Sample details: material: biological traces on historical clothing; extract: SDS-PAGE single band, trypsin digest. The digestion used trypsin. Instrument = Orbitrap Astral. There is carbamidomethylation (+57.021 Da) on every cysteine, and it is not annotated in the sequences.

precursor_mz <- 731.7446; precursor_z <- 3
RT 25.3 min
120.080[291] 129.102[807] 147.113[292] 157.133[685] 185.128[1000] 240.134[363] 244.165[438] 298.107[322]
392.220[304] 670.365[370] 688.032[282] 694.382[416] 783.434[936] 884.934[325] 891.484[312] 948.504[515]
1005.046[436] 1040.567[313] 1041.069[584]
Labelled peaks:
147.113  y1 +K
244.165  y2 +P
392.220  y8++
891.484  y16++
948.504  y17++ +N
1005.046  y18++ +L
670.365  y18+++
185.128  b2 +IA
1040.567  b9
129.102  y1-H2O
157.133  a2
Candidate peptides:
1. IALNEELEKIEKPAGISNPK (prob. 0.90)
Mods: none
Monoisotopic mass: 2192.2052 Da
Bonds covered: 7 of 19
Measured neutral mass: 2192.212 Da
Residues the ladder does not order: I1-A2, E5-K9, I10-K12, P13-N18